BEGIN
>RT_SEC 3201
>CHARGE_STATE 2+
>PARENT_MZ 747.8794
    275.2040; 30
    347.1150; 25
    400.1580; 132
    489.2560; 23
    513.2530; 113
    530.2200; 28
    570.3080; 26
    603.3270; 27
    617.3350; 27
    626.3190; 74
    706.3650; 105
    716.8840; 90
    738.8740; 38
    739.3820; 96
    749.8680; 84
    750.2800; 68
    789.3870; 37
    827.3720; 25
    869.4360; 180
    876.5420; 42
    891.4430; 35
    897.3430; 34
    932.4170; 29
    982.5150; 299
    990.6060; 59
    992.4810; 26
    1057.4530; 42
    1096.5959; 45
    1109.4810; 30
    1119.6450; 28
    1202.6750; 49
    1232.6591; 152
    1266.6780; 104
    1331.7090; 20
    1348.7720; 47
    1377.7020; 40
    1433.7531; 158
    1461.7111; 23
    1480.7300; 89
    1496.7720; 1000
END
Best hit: FDHILYTGSTGVGK
Confidence: fairly confident, 90%
Modified residues: none
Molecular formula: C68H103N17O21
Error: -4.8 ppm
Explained intensity: 34%
Backbone bonds with an ion: 5 of 13
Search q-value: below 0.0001
Protein match: Aldehyde dehydrogenase, dimeric NADP-preferring (ALDH3A1, P30838)
Taxon: Homo sapiens
Neutral mass: 1493.744 Da
Order not shown by the fragments: F1-D2, T7-K14
Ions assigned: y(10) at 982.5150, y(9) at 869.4360, y(12) at 1232.6591, b(3) at 400.1580, b(4) at 513.2530, y(8) at 706.3650, precursor-NH3²⁺ at 739.3820, b(5) at 626.3190, precursor-H2O²⁺ at 738.8740, b(6) at 789.3870

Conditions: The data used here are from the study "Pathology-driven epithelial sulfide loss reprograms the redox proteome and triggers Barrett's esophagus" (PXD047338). The analysed material came from Homo sapiens. Sample details: material: esophageal biopsy. Proteins were subjected to digestion with trypsin. MS/MS acquired on timsTOF Pro 2.